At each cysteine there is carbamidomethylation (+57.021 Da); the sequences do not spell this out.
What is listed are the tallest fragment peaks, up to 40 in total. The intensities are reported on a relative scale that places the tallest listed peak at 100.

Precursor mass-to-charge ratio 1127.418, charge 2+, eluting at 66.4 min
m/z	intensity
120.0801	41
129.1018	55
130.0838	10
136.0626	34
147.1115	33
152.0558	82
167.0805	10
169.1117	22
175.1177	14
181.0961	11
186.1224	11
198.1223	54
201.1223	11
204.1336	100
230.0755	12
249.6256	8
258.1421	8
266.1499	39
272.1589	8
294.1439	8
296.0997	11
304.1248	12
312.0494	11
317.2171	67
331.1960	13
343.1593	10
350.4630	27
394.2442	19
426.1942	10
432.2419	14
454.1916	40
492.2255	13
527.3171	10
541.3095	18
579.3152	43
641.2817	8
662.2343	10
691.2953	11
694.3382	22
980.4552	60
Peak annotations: 147.1115 [y1], 204.1336 [y2], 317.2171 [y3], 432.2419 [y4], 579.3152 [y5], 694.3382 [y6], 296.0997 [b2], 492.2255 [b4], 129.1018 [y1-H2O], 130.0838 [y1-NH3], 186.1224 [y2-H2O], 198.1223 [b2-H3PO4], 394.2442 [b4-H3PO4], 541.3095 [b5-H3PO4], 120.0801 [imm F]
Potential peptides:
1. KS[Phospho]PVFS[Phospho]DEDS[Phospho]DLDFDIGK (confidence 95%)
Monoisotopic mass: 2252.8205 Da
Matched intensity: 51%
Bond coverage: 8 of 17
Source protein: U3 small nucleolar ribonucleoprotein protein MPP10 (Mphosph10, Q810V0)
Location: 163-180
Protein's organism: Mus musculus
Precursor neutral mass: 2252.821 Da

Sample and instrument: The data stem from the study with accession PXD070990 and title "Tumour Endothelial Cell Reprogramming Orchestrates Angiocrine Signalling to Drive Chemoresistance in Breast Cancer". The sample analysed here came from Mus musculus. The study asks how doxorubicin-induced reprogramming of tumour endothelial cells alters angiocrine signalling and promotes chemoresistance in the MMTV-PyMT mouse breast cancer model. For phosphoproteomics, MMTV-PyMT tumour-derived cancer cells were primed with conditioned media from tumour endothelial cells treated with vehicle or doxorubicin, then treated with vehicle (PBS) or doxorubicin for 45 minutes or 2 days. Experimental condition: strain: MMTV-PyMT tumour-derived cancer cells; material: cultured tumour epithelial cells; time: 2 days; extract: phosphopeptides (TiO2 enrichment). Protein cleavage by trypsin. The spectra were recorded on Q Exactive.